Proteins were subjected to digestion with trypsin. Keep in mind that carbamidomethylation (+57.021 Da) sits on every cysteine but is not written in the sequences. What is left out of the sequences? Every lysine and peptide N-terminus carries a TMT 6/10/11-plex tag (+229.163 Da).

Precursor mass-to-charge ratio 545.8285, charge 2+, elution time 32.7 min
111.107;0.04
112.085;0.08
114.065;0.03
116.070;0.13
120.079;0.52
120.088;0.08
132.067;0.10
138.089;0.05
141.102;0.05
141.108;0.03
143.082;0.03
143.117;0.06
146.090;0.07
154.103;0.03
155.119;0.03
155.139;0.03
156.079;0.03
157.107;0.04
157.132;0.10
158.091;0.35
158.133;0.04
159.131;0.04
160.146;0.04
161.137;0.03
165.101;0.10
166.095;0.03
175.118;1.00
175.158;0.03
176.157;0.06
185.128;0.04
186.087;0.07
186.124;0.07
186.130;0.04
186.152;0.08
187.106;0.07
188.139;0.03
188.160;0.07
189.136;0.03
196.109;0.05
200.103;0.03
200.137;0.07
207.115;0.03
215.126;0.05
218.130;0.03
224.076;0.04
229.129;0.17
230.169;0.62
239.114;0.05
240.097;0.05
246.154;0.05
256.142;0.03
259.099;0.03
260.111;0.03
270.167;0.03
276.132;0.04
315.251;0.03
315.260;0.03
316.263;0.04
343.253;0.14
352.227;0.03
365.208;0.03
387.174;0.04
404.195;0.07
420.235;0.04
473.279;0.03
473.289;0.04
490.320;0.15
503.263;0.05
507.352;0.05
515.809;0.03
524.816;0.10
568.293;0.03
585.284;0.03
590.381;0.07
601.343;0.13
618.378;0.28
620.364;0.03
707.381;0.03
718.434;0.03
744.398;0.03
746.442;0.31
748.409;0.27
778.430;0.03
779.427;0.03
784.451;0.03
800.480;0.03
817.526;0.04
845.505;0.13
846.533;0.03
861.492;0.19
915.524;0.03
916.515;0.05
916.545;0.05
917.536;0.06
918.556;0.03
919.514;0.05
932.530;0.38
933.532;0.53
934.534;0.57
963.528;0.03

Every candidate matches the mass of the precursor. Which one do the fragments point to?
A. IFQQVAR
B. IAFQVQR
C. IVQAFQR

A, peptide IFQQVAR. Match counts for b and y ions: 11 for A, 4 for B and 4 for C.

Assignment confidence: high
Ion assignments:
| m/z | ion |
|---|---|
| 120.079 | imm. F |
| 157.107 | y1-H2O |
| 158.091 | y1-NH3 |
| 175.118 | y1 |
| 229.129 | y2-NH3 |
| 230.169 | whole tag |
| 246.154 | y2 |
| 315.260 | a1 |
| 343.253 | b1 |
| 473.279 | y4 |
| 490.320 | b2 |
| 590.381 | a3 |
| 601.343 | y5 |
| 618.378 | b3 |
| 746.442 | b4 |
| 748.409 | y6 |
| 845.505 | b5 |
| 916.545 | b6 |